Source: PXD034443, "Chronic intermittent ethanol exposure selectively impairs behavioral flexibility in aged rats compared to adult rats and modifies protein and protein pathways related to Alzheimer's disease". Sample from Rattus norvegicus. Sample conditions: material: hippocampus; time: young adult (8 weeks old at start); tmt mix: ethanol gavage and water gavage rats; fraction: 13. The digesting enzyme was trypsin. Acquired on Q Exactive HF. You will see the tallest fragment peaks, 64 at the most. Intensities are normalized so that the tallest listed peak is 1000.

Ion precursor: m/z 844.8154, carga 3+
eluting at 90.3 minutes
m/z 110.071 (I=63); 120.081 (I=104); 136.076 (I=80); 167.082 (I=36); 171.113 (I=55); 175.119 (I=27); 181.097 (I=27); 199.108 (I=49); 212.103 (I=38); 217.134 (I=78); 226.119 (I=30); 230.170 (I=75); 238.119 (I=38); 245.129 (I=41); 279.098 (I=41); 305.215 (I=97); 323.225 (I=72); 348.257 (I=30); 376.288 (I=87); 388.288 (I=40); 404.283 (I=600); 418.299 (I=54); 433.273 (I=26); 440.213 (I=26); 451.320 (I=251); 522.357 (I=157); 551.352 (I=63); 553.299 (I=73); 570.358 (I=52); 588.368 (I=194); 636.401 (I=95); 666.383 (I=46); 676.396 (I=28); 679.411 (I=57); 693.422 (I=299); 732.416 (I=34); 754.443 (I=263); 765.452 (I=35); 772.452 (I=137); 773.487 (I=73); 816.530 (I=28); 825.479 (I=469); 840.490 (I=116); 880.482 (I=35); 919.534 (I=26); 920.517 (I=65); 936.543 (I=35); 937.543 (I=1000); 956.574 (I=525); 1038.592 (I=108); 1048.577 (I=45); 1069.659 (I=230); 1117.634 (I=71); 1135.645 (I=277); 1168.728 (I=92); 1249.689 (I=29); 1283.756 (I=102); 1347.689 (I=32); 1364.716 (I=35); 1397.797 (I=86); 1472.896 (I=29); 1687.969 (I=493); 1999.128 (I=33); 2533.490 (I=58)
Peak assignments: y1 451.320, y2 522.357, y3 636.401, y4 693.422, y5 840.490, y6 937.543, y7 1038.592, y8 1135.645, y9 1249.689, y10 1364.716, b1 404.283, b3 588.368, b5 772.452, b7 956.574, b8 1069.659, b9 1168.728, b10 1283.756, b11 1397.797, y4-NH3 676.396, y6-NH3 920.517, y8-H2O 1117.634, y10-NH3 1347.689, b3-H2O 570.358, b5-H2O 754.443, b6-H2O 825.479, a1 376.288, PT-CO internal 171.113, PT-H2O internal 181.097, PT internal 199.108, NP internal 212.103, PF-CO internal 217.134, PF internal 245.129, PSPSA internal 440.213, PSPSAL internal 553.299, F immonium 120.081, intact tag 305.215
Putative peptide: [TMTpro]-VPSPSALLVDNPTPFGNAK[TMTpro]
Match confidence: 0.99
Other possibilities: n/a
Modifications: a TMTpro tag on the N-terminus and a TMTpro tag on K19 | Formula: C103[13C]14H188N24[15N]4O33 | Calculated mass: 2531.4245 Da | Share of listed intensity explained: 78% | Bonds covered: 15 of 18 | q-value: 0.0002 | Protein match: SH3 domain-binding protein 4 (Sh3bp4, Q9JJS5) | Residues: 40-58 | Organism: Rattus norvegicus